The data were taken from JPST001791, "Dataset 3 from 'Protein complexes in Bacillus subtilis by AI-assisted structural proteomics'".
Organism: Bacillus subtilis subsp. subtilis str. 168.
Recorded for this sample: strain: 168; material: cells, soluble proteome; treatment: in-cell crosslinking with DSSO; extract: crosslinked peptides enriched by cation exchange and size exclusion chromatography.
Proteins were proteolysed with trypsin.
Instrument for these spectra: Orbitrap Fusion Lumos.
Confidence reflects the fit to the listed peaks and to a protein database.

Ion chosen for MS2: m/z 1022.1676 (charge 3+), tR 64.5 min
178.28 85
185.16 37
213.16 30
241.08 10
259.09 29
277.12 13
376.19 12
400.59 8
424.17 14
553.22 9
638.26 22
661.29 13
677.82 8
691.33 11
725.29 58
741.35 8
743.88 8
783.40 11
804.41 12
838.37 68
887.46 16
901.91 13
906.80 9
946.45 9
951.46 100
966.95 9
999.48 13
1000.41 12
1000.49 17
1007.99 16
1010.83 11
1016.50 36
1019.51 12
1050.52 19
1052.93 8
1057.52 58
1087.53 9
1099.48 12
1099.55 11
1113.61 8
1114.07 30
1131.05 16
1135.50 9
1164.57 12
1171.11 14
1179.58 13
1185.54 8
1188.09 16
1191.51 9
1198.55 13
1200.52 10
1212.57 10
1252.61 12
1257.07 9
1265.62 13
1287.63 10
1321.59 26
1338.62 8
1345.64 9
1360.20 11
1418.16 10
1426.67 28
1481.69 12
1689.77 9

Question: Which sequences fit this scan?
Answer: VLYDAEISQIHQSVTDTNVILSM(ox)DNSR 99%

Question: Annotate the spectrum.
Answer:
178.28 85 ?
185.16 37 a2
213.16 30 b2
241.08 10 ?
259.09 29 ?
277.12 13 ?
376.19 12 y3
400.59 8 ?
424.17 14 ?
553.22 9 ?
638.26 22 y5
661.29 13 y6-CH4SO
677.82 8 ?
691.33 11 b6
725.29 58 y6
741.35 8 y13 2+
743.88 8 ?
783.40 11 b14-H2O 2+
804.41 12 b7
838.37 68 y7
887.46 16 y8-CH4SO
901.91 13 ?
906.80 9 ?
946.45 9 ?
951.46 100 y8
966.95 9 y17 2+
999.48 13 b18-NH3 2+
1000.41 12 ?
1000.49 17 ?
1007.99 16 b18 2+
1010.83 11 ?
1016.50 36 prec-NH3 3+
1019.51 12 b9
1050.52 19 y9
1052.93 8 ?
1057.52 58 b19 2+
1087.53 9 y19 2+
1099.48 12 ?
1099.55 11 ?
1113.61 8 ?
1114.07 30 b20 2+
1131.05 16 y20 2+
1135.50 9 ?
1164.57 12 y10
1171.11 14 ?
1179.58 13 ?
1185.54 8 ?
1188.09 16 ?
1191.51 9 ?
1198.55 13 ?
1200.52 10 ?
1212.57 10 ?
1252.61 12 b11-NH3
1257.07 9 ?
1265.62 13 y11
1287.63 10 b23 2+
1321.59 26 ?
1338.62 8 ?
1345.64 9 ?
1360.20 11 ?
1418.16 10 y25-NH3 2+
1426.67 28 y25 2+
1481.69 12 y13
1689.77 9 ?

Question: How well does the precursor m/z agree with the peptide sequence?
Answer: The deviation from the calculated m/z of 1022.1679 is -0.3 ppm.